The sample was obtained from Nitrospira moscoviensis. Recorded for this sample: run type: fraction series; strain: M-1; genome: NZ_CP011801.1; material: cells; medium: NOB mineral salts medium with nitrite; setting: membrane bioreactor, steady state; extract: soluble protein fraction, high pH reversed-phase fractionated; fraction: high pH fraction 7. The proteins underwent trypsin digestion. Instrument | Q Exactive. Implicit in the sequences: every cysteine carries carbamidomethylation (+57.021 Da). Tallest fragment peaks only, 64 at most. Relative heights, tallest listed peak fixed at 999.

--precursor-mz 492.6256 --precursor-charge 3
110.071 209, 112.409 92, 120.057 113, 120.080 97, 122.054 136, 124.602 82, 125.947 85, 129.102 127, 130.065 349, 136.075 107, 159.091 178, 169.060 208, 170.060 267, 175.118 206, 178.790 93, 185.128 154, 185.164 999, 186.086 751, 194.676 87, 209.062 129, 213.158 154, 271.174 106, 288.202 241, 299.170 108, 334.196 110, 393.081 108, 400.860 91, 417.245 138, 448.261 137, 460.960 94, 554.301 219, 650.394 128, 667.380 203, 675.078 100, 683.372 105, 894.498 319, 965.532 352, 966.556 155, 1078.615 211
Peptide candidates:
1. LVGQLAGGILHEIR - 99%
Elemental formula: C66H114N20O18 | Error: -4.8 ppm | Cleavages seen: 6 of 13 | Protein: histidine kinase (NITMOv2_3002, A0A0K2GFP7) | Position in protein: 446-459 | Organism: Nitrospira moscoviensis | Precursor neutral mass: 1474.855 Da
Fragment assignments: 110.071 -> immonium H; 175.118 -> y_1; 185.164 -> a_2; 186.086 -> internal-AGG; 213.158 -> b_2; 271.174 -> y_2-NH3; 288.202 -> y_2; 299.170 -> internal-GQL; 334.196 -> y_5++; 417.245 -> y_3; 554.301 -> y_4; 667.380 -> y_5